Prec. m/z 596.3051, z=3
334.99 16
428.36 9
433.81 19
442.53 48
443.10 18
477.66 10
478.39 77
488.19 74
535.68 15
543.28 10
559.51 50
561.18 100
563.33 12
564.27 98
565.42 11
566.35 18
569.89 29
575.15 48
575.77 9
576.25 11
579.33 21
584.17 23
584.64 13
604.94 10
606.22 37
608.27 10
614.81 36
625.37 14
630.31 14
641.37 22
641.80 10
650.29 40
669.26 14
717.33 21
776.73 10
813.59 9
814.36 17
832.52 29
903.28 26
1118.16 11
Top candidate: [TMTpro]-HGVASQADSAAPSER (confidence 0.99)
Modifications: a TMTpro tag on the N-terminus
Calculated mass: 1785.8930 Da
Intensity explained: 46%
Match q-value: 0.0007
Measured neutral mass: 1785.893 Da
Termini: one end was not made by the enzyme
Residues whose order the peaks leave open: H1-A4, S5-Q6, P12-R15
Peaks accounted for: 442.53 (b(6)^2 or b(1)) | 478.39 (b(7)^2) | 488.19 (y(4)) | 535.68 (b(8)^2) | 559.51 (y(5) or y(11)^2) | 579.33 (b(9)^2) | 614.81 (b(10)^2) | 630.31 (y(6)) | 641.37 (b(11)-H2O^2 or a(4)) | 650.29 (b(11)^2) | 669.26 (b(4)) | 717.33 (y(7)) | 832.52 (y(8)) | 903.28 (y(9))

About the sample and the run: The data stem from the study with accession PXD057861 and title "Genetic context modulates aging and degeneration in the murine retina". The specimen is from Mus musculus. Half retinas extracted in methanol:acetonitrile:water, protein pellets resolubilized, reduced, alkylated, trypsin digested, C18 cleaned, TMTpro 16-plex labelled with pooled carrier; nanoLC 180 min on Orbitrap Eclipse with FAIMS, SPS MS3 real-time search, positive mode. Experimental condition: material: retina; mixed conditions: nine mouse strains at 4, 12 and 18 months, both sexes, plus pooled carrier channel. The peptides result from digestion with trypsin. The fragmentation method was CID, and the measurements were made on Orbitrap Eclipse. The fragment scans are low resolution (about ±0.5 m/z).